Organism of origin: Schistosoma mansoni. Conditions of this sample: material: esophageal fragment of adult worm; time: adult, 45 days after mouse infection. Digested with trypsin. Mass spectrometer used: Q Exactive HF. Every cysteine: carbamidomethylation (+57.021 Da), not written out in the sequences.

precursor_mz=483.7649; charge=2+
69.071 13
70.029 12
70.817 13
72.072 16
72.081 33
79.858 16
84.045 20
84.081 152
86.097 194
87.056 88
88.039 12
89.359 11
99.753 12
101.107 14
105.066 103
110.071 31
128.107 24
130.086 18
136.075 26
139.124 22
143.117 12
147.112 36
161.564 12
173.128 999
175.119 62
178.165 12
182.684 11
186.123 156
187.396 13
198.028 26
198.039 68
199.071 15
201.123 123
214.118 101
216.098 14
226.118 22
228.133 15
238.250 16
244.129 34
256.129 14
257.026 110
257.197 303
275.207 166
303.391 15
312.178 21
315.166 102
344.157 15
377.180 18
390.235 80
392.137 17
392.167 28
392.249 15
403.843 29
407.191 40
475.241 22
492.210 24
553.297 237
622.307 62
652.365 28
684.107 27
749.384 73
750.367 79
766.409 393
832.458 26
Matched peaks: imm V (72.081), imm K-NH3 (84.081), imm L/I (86.097), imm N (87.056), imm D (88.039), imm K (101.107), y1-NH3 (130.086), imm Y (136.075), y1 (147.112), a2 (173.128), internal NV-CO (186.123), b2 (201.123), internal NV (214.118), internal IN (228.133), internal DK (244.129), y2-H2O (257.197), y2 (275.207), b3 (315.166), internal NVY (377.180), y3 (390.235), internal YDK (407.191), internal NVYD (492.210), y4 (553.297), y5 (652.365), y6-NH3 (749.384), y6 (766.409)
Assignment: SINVYDKK
Match confidence: 0.99
Chemical formula: C43H71N11O14; Monoisotopic mass: 965.5182 Da; Precursor error: -3.0 ppm; Share of listed intensity explained: 77%; Cleavages seen: 6 of 7; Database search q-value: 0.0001; Residues the ladder does not order: S1-I2
Apparently also in the isolation window: SQQFYHR, charge 2, m/z 483.23; its peaks: y1 (175.119), b2 (216.098), y2 (312.178), b3 (344.157), y3 (475.241), y4 (622.307), y5 (750.367)